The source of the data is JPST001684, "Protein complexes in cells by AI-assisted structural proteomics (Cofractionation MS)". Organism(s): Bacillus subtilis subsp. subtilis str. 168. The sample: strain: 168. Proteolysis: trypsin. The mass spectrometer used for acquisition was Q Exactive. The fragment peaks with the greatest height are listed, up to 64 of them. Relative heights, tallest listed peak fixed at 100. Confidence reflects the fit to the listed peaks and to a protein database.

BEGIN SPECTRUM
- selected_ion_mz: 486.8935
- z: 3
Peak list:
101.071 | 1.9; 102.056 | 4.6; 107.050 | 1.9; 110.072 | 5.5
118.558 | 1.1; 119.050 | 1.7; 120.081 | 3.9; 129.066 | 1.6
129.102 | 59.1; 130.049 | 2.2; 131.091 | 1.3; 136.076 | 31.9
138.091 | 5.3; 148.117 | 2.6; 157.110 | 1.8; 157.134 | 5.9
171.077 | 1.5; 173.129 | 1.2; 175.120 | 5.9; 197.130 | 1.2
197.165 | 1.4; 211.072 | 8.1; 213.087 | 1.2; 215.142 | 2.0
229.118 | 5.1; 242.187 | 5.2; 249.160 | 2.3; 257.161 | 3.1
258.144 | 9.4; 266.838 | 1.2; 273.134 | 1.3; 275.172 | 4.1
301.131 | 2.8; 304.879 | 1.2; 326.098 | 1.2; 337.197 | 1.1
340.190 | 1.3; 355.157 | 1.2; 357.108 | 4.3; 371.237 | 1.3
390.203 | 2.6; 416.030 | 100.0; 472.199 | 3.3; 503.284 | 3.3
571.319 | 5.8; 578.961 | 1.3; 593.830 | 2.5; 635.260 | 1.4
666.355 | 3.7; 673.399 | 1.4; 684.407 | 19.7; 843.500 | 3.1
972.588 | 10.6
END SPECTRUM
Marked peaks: y2 +QK at 275.172; y2++ at 138.091; y3 +D at 390.203; y4 +L at 503.284; y5 +Y at 666.355; b2 +YH at 301.131; b4 +GN at 472.199; b5 +Y at 635.260; y1-H2O at 129.102; y2-H2O at 257.161; y2-NH3 at 258.144; a2 at 273.134; immonium Q at 101.071; immonium H at 110.072; immonium Y at 136.076
Candidate sequences:
#1 YHGNYSAYLDQK: 99%
Backbone bonds with an ion: 7 of 11
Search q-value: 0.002
Source protein: Putative ATP-binding protein YdiF (ydiF, O05519)
Order not fixed by the main ion series: Y1-H2, G3-N4, S6-A7, Q11-K12